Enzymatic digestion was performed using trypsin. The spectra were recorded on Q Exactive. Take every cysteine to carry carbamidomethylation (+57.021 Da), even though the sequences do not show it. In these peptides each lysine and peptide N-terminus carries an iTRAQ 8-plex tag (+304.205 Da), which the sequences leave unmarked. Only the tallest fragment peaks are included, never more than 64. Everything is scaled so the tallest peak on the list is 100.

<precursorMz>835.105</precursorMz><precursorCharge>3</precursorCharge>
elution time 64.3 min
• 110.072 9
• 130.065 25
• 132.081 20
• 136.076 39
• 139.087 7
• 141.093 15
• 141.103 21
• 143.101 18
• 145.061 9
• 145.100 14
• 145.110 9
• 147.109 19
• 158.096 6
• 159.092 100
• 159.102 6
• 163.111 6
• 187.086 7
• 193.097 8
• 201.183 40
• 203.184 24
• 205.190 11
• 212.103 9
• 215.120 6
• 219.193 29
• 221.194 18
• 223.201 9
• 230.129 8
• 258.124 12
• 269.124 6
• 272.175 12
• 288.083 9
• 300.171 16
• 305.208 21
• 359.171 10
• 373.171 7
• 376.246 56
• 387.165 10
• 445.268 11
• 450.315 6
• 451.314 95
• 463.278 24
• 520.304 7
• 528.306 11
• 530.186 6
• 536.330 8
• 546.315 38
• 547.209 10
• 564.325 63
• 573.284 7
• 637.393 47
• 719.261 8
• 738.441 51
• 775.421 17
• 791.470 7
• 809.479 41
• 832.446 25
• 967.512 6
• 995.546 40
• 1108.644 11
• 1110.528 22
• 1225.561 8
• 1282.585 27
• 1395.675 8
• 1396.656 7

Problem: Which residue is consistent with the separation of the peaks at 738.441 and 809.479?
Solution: Taking the difference yields 71.038, in agreement with alanine (A), residue mass 71.037.

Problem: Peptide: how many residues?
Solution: 17 residues in total.

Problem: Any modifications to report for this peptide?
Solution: Yes, modified as follows: deamidation on N9.

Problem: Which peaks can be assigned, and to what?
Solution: y1 (451.31) | y2 (637.39) | y3 (738.44) | y4 (809.48) | y5 (995.55) | y6 (1108.64) | b1 (376.25) | b2 (463.28) | b3 (564.33) | b5 (775.42) | b6 (832.45) | b8 (1110.53) | b9 (1225.56) | b10 (1282.59) | b11 (1395.68) | y4-H2O (791.47) | b2-H2O (445.27) | b3-H2O (546.32) | a3 (536.33) | internal-PN (212.10) | internal-WA-CO (230.13) | internal-WA (258.12) | internal-PNG (269.12) | internal-IW-CO (272.18) | internal-DN[Deamidated]G (288.08) | internal-IW (300.17) | internal-WAT (359.17) | internal-PNGYD (547.21) | imm. Y (136.08) | imm. W (159.09) | cleaved tag (305.21)

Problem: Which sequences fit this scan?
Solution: ASTPNGYDN[Deamidated]GIIWATWK (confidence 99%)

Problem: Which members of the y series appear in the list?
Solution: y1, y2, y3, y4, y5 and y6.

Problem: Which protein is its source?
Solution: Fibrinogen gamma chain (FGG, P02679), residues 383 to 399.

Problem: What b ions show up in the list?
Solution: b1, b2, b3, b5, b6, b8, b9, b10 and b11.